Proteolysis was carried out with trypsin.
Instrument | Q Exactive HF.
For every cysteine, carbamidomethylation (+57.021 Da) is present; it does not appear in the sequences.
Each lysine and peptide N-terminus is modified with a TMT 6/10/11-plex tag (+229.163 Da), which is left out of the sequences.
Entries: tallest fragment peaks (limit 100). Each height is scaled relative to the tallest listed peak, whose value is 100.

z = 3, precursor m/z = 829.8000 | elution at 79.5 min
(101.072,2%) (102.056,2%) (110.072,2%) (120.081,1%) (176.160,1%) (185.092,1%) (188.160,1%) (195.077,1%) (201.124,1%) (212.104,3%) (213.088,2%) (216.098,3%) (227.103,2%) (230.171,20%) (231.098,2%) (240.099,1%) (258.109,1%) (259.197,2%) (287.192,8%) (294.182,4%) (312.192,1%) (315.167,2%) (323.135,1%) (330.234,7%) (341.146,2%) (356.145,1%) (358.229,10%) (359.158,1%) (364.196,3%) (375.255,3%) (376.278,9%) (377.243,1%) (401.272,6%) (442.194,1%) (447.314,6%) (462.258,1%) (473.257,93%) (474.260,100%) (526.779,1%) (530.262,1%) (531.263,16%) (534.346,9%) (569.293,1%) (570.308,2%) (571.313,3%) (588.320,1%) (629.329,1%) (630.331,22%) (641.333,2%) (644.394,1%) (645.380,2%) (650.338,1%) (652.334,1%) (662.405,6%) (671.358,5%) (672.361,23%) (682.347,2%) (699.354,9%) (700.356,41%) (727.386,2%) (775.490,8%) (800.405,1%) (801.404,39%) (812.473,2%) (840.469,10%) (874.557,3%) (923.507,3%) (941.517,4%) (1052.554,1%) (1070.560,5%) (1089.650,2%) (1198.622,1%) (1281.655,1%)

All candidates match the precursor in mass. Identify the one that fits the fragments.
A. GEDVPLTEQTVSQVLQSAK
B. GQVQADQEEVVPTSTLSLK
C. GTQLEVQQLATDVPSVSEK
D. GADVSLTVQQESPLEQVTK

A, that is, GEDVPLTEQTVSQVLQSAK.

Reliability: confident
Peaks accounted for: y1 at 376.278, y2 at 447.314, y3 at 534.346, y4 at 662.405, y5 at 775.490, y6 at 874.557, y8 at 1089.650, b1 at 287.192, b3 at 531.263, b4 at 630.331, b5 at 727.386, b6 at 840.469, b7 at 941.517, b8 at 1070.560, b9 at 1198.622, y4-H2O at 644.394, b7-H2O at 923.507, b8-H2O at 1052.554, b10-H2O at 1281.655, a1 at 259.197, a6 at 812.473, int(PLT-H2O) at 294.182, int(PLT) at 312.192, int(VSQ) at 315.167, int(TEQ-H2O) at 341.146, int(TEQ) at 359.158, int(PLTEQ) at 569.293, immonium Q at 101.072, immonium E at 102.056, cleaved tag at 230.171